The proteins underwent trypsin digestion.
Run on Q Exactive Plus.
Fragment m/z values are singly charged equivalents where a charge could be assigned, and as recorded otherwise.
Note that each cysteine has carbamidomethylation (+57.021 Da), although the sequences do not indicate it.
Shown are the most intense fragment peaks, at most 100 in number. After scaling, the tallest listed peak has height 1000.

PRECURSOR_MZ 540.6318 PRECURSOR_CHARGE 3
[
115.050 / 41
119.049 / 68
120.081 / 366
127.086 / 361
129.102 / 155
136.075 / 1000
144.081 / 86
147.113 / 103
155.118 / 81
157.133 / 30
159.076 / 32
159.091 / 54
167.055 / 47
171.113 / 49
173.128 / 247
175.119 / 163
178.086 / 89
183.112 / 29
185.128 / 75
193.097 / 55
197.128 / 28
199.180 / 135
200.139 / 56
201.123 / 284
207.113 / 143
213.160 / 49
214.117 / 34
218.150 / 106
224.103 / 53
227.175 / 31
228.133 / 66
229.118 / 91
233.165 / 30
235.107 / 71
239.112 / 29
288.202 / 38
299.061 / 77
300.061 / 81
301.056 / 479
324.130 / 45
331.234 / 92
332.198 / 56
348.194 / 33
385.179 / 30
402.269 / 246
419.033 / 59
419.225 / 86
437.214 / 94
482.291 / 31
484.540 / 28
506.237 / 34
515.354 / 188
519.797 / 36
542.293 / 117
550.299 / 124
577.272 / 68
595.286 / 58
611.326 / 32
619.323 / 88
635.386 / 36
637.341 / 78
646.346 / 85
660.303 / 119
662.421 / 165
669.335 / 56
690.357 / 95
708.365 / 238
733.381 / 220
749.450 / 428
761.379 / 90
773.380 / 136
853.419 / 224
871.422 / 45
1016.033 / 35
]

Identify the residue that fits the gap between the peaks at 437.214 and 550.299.
The gap equals 113.085 and corresponds to leucine or isoleucine (L/I), which has a residue mass of 113.084.

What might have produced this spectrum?
IAHDISAYSFIALAK
Match probability: 99%
Lower-ranked matches: none

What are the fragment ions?
120.081 [Imm-F], 129.102 [y1-H2O], 136.075 [Imm-Y], 147.113 [y1], 157.133 [a2], 159.076 [internal SA], 185.128 [b2], 200.139 [y2-H2O], 201.123 [y2-NH3], 207.113 [internal AY-CO], 218.150 [y2], 229.118 [internal DI], 235.107 [internal AY], 324.130 [internal AHD], 331.234 [y3], 332.198 [internal FIA], 348.194 [internal SFI], 402.269 [y4], 419.225 [internal SFIA], 437.214 [b4], 515.354 [y5], 550.299 [b5], 619.323 [b6-H2O], 637.341 [b6], 662.421 [y6], 690.357 [b7-H2O], 708.365 [b7], 749.450 [y7], 853.419 [b8-H2O], 871.422 [b8]

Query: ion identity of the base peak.
m/z 136.075 = Imm-Y; the immonium ion of tyrosine.